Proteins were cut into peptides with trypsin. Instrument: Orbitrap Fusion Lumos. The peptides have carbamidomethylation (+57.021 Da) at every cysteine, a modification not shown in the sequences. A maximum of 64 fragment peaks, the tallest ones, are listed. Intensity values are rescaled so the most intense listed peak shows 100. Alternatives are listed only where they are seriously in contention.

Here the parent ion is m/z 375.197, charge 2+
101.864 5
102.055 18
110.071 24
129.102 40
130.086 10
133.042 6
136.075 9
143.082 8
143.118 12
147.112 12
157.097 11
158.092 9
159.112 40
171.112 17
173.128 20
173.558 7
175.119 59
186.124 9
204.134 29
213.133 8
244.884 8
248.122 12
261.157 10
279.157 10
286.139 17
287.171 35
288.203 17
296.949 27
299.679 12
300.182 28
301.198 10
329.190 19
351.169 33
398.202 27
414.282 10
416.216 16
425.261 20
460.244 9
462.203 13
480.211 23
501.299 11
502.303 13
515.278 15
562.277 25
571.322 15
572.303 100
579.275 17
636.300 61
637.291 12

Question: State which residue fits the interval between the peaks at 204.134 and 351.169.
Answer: The difference is 147.035, which corresponds to methionine (M) with oxidation, residue mass 147.035.

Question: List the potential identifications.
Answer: {"LGVEM(ox)GK": "99%"}

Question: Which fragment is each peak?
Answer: Imm-E 102.06 | y1-H2O+ 129.10 | y1-NH3+ 130.09 | a2+ 143.12 | y1+ 147.11 | b2+ 171.11 | y2-H2O+ 186.12 | y2+ 204.13 | int GVE 286.14 | y3-CH4SO+ 287.17 | y3+ 351.17 | y4-CH4SO+ 416.22 | y4-H2O+ 462.20 | y4+ 480.21 | y5-CH4SO+ 515.28 | y6-CH4SO+ 572.30 | y5+ 579.28 | y6+ 636.30

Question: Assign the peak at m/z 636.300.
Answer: m/z 636.300 corresponds to y6+, i.e. the last 6 residues (GVEMGK), charge 1+.

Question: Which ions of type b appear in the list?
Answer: b2.

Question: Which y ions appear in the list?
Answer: y1, y2, y3, y4, y5 and y6.

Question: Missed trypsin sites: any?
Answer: It has none.